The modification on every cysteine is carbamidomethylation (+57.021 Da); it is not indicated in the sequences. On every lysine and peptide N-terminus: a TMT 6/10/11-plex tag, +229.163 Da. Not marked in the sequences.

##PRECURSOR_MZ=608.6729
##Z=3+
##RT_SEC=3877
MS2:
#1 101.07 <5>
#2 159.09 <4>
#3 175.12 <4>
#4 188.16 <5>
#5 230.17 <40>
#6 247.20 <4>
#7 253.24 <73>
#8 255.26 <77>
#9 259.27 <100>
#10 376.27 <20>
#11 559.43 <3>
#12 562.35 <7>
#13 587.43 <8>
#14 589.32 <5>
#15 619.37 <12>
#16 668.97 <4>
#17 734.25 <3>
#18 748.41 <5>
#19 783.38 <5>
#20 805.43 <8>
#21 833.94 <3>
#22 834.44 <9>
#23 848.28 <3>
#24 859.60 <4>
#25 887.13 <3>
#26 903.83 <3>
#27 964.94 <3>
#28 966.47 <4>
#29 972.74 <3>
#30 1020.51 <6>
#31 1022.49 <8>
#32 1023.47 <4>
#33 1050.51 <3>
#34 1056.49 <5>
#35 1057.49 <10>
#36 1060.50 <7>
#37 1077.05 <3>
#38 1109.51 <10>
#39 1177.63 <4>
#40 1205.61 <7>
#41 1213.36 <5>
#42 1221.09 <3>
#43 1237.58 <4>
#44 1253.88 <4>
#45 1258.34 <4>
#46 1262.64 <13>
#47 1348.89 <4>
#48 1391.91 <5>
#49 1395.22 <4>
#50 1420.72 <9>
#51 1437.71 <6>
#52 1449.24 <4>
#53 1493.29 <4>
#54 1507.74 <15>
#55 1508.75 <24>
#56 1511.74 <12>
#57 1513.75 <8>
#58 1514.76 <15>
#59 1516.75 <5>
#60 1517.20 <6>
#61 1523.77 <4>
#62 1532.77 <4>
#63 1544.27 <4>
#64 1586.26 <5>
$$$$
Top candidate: KQSGCGEGWK
Certainty: 0.99
PTMs: only the fixed ones
Chemical formula: C71[13C]12H133N18[15N]3O22S
Theoretical neutral mass: 1822.9968 Da
Precursor error: +0.0 ppm
Intensity explained: 22%
Cleavages seen: 8 of 9
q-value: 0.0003
Ions assigned: 230.17 is cleaved tag, 376.27 is y1, 1262.64 is b8, 619.37 is y3, 1109.51 is y8, 805.43 is y5, 587.43 is b1, 1022.49 is y7, 562.35 is y2, 748.41 is y4, 101.07 is imm Q, 1237.58 is y9, 159.09 is imm W, 559.43 is a1

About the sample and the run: Taxonomy: Mytilus galloprovincialis. The protein sample was treated with trypsin for digestion. The mass spectrometer used for acquisition was LTQ Orbitrap Elite.